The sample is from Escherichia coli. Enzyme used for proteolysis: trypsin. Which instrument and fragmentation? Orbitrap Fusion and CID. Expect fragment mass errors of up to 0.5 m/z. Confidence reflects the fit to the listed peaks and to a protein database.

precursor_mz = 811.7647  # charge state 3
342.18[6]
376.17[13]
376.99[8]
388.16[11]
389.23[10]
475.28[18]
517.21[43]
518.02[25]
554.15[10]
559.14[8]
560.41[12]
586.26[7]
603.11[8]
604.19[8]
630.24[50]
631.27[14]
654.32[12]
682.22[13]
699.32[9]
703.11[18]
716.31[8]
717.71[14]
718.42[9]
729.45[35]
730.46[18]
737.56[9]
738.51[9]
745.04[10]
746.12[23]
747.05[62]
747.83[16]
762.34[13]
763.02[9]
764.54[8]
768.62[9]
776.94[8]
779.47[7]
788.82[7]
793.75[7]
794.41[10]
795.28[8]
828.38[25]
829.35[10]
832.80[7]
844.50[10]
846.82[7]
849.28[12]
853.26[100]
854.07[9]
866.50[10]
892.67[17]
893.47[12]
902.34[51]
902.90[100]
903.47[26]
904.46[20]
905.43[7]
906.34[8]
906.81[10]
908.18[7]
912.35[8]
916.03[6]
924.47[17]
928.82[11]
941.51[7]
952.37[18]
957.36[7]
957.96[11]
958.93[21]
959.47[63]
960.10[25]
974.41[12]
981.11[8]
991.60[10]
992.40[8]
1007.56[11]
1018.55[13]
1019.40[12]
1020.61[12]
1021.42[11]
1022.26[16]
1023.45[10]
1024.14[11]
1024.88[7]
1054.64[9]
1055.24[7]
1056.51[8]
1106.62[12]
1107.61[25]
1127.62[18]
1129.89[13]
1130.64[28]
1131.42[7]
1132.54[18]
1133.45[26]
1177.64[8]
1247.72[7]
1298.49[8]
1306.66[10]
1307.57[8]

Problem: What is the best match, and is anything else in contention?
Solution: (+229.16)-DYLDGVDVAEGELVVLENVR (prob. 99%)

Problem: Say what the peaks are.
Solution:
y3 388.16
y4 517.21
y5 630.24
y5 M+1 631.27
b11^2 682.22
y6 729.45
y6 M+1 730.46
b12^2 747.05
y7 828.38
y7 M+1 829.35
b14^2 853.26
b15^2 902.90
y8-17 924.47
y8 941.51
b16^2 959.47
b7 1007.56
b8 1106.62
y10 1127.62
b9 1177.64
b10 1306.66
b10 M+1 1307.57

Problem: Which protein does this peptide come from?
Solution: Phosphoglycerate kinase (pgk, Q8XD03), residues 94 to 113.